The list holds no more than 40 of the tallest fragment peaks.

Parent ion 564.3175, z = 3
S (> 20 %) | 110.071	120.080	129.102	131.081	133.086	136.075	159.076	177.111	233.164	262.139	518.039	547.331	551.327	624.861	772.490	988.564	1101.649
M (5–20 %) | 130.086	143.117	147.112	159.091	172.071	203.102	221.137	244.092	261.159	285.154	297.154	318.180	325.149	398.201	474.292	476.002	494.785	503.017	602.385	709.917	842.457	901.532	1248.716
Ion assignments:
147.112,y1+
262.139,y2+
474.292,y4+
602.385,y5+
772.490,y7+
901.532,y8+
988.564,y9+
494.785,y9++
1101.649,y10+
551.327,y10++
1248.716,y11+
624.861,y11++
709.917,y13++
159.076,b2+
129.102,y1-H2O+
130.086,y1-NH3+
131.081,a2+
172.071,internal GN
233.164,internal LF-CO
261.159,internal LF
285.154,internal NGL
318.180,internal GLF
120.080,imm. F
Matches:
* TGNGLFLSEGLKLVDK, 99%
Modifications: none
Formula: C76H127N19O24
Mass error: +0.3 ppm
Cleavages seen: 11 of 15
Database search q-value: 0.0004
Protein match: Alpha-1-antitrypsin (SERPINA1, P01009)
Protein positions: 138-153
Species: Homo sapiens
Residues the ladder does not order: T1-G2, G4-L5, G10-L11, L13-V14

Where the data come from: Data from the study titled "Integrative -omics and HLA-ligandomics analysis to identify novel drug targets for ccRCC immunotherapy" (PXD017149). Sample: Homo sapiens. Recorded for this sample: material: tumor tissue; clinical group: clear cell renal cell carcinoma; extract: HLA class II peptides (Tü39 and L243 immunoprecipitation). Proteolytic digestion was not part of the sample preparation. Which instrument and fragmentation? LTQ Orbitrap and HCD.